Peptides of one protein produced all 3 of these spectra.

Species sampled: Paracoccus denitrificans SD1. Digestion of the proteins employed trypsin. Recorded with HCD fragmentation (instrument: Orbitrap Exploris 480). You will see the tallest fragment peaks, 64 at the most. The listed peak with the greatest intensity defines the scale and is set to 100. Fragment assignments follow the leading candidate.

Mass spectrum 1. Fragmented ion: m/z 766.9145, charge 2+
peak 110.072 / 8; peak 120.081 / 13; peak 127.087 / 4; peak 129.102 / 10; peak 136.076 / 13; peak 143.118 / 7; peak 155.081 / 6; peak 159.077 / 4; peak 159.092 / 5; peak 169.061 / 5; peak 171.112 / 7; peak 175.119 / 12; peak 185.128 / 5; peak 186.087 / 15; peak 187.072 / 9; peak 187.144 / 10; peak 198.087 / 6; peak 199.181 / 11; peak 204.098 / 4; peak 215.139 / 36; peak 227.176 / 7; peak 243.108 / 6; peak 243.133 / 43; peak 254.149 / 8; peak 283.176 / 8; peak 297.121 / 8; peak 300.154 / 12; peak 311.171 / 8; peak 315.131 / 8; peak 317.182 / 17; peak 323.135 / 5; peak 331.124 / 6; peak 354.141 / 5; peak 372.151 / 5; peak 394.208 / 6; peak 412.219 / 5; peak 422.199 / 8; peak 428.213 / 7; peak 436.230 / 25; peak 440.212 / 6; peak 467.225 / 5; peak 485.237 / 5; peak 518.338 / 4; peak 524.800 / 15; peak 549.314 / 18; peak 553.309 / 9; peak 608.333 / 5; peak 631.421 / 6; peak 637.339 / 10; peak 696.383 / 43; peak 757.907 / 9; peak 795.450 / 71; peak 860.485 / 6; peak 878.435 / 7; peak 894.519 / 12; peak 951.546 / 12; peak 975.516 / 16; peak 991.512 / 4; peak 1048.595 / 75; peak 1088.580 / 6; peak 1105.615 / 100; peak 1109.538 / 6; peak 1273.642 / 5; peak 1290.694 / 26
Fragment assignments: 175.119 (y1); 436.230 (y4); 549.314 (y5); 696.383 (y6); 795.450 (y7); 894.519 (y8); 951.546 (y9); 1048.595 (y10); 524.800 (y10²⁺); 1105.615 (y11); 553.309 (y11²⁺); 1290.694 (y13); 243.133 (b2); 300.154 (b3); 428.213 (b4); 485.237 (b5); 1088.580 (y11-NH3); 637.339 (y13-NH3²⁺); 467.225 (b5-H2O); 215.139 (a2); 757.907 (p-H2O²⁺); 127.087 (internal GP-CO); 143.118 (internal LG-CO); 155.081 (internal GP); 159.077 (internal EG-CO); 169.061 (internal EG-H2O); 171.112 (internal LG); 186.087 (internal GQ); 187.072 (internal EG); 243.108 (internal GQG); 254.149 (internal PGV); 297.121 (internal EGQ-H2O); 311.171 (internal GPGV); 315.131 (internal EGQ); 372.151 (internal EGQG); 120.081 (imm. F)
Putative peptide: IEGQGPGVVFLGGFR
How sure: 0.99

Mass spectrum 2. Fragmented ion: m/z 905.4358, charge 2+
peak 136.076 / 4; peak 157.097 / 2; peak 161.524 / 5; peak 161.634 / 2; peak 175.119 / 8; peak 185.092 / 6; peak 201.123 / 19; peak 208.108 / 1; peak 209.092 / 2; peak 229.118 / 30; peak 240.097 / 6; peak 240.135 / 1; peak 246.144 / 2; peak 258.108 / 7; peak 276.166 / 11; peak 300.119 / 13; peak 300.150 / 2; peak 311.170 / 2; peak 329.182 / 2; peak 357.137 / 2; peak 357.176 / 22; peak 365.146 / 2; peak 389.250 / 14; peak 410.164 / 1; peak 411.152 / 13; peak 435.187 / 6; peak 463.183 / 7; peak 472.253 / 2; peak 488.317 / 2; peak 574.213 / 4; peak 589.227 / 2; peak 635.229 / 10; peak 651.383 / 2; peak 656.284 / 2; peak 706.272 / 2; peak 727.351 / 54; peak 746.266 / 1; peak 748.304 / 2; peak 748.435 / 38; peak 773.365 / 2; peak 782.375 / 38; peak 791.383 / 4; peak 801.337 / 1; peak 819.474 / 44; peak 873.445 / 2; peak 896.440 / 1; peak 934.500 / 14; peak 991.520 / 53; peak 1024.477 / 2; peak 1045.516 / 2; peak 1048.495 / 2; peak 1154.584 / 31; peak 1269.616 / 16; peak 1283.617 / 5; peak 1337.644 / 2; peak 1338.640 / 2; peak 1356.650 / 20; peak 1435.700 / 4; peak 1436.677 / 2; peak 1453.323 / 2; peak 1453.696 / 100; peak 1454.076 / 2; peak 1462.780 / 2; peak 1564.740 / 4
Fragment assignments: 175.119 (y1); 276.166 (y2); 389.250 (y3); 488.317 (y4); 651.383 (y5); 748.435 (y6); 819.474 (y7); 934.500 (y8); 991.520 (y9); 1154.584 (y10); 1269.616 (y11); 1356.650 (y12); 1453.696 (y13); 727.351 (y13²⁺); 791.383 (y14²⁺); 229.118 (b2); 357.176 (b3); 656.284 (b6); 1338.640 (y12-H2O); 1436.677 (y13-NH3); 1564.740 (y14-NH3); 782.375 (y14-H2O²⁺); 801.337 (b7-H2O); 201.123 (a2); 329.182 (a3); 157.097 (internal PS-CO); 185.092 (internal PS); 240.097 (internal EQ-H2O); 258.108 (internal EQ); 300.119 (internal PSD); 463.183 (internal PSDY); 635.229 (internal PSDYGD); 136.076 (imm. Y)
Putative peptide: VEQPSDYGDAPYVITR
How sure: 0.99

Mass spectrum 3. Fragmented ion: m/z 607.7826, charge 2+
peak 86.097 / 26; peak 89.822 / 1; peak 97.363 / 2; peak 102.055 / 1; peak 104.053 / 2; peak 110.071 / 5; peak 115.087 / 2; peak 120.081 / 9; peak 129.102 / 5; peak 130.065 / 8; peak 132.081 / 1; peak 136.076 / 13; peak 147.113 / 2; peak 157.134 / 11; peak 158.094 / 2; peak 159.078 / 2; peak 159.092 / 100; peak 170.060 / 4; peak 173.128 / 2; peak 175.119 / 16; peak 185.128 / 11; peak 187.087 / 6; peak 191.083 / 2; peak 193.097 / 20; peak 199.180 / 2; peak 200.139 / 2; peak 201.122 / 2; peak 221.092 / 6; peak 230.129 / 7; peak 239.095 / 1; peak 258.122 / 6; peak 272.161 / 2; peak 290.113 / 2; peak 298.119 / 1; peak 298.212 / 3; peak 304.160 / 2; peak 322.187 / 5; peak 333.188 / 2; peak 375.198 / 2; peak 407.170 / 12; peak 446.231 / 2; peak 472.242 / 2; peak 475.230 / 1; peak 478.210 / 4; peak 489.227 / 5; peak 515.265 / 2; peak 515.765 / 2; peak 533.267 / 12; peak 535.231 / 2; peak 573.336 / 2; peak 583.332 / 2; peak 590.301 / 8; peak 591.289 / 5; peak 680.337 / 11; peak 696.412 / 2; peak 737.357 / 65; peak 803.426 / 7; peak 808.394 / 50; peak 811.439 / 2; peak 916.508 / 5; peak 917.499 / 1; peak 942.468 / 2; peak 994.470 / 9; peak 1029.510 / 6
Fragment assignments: 175.119 (y1); 304.160 (y2); 375.198 (y3); 446.231 (y4); 533.267 (y5); 680.337 (y6); 737.357 (y7); 808.394 (y8); 994.470 (y9); 221.092 (b2); 407.170 (b3); 478.210 (b4); 535.231 (b5); 158.094 (y1-NH3); 515.265 (y5-H2O); 489.227 (y9-NH3²⁺); 193.097 (a2); 159.078 (internal SA); 230.129 (internal WA-CO); 258.122 (internal WA); 102.055 (imm. E); 120.081 (imm. F); 136.076 (imm. Y); 159.092 (imm. W)
Putative peptide: GYWAGFSAAER
How sure: 0.99

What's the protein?
Palmitoyl-protein thioesterase ABHD10, mitochondrial (Pden_0956, A1B0M3).

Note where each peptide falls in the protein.
IEGQGPGVVFLGGFR (18-32), GYWAGFSAAER (132-142), VEQPSDYGDAPYVITR (151-166).

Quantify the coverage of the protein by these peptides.
Coverage = 42/249 residues = 17%.